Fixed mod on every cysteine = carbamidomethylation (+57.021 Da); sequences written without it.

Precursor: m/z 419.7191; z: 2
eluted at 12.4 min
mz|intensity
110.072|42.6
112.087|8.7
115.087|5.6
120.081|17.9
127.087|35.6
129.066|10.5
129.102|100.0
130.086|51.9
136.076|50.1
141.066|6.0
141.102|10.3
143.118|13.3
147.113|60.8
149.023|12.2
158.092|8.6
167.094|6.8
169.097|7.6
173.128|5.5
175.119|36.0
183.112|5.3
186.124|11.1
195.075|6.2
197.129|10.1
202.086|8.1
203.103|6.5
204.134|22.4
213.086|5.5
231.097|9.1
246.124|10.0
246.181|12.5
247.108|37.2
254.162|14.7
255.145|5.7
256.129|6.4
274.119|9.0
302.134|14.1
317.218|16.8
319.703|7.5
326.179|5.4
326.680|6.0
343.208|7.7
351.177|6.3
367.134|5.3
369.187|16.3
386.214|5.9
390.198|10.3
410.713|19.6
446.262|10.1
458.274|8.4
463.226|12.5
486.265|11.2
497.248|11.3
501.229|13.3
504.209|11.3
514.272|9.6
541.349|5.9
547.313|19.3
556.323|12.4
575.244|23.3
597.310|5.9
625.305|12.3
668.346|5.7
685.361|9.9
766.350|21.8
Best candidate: QYTEAVK (99%)
Mods: none
Formula: C37H59N9O13
Monoisotopic mass: 837.4232 Da
Precursor mass error: +0.5 ppm
Explained intensity: 40%
Bond coverage: 5 of 6
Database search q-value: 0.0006
Measured neutral mass: 837.424 Da
Stretches of unproven order: Q1-Y2
Annotation:
147.113 y1
246.181 y2
317.218 y3
446.262 y4
547.313 y5
129.102 y1-H2O
130.086 y1-NH3
274.119 b2-H2O
504.209 b4-H2O
575.244 b5-H2O
410.713 precursor-H2O++
302.134 internal-TEA
136.076 imm. Y
Likely interfering peptide: RPDQQLQGEGK [z=3] - y2 204.134, b2 254.162, b3 369.187, y4 390.198, b4 497.248, b5 625.305

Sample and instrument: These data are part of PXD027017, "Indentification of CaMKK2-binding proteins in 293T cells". This one is from Homo sapiens. Sample details: strain: HEK293T; material: cells; genotype: Flag empty vector; treatment: pull-down control (Flag empty vector); extract: anti-Flag immunoprecipitate. For digestion, trypsin was used. Measured on Q Exactive (HCD).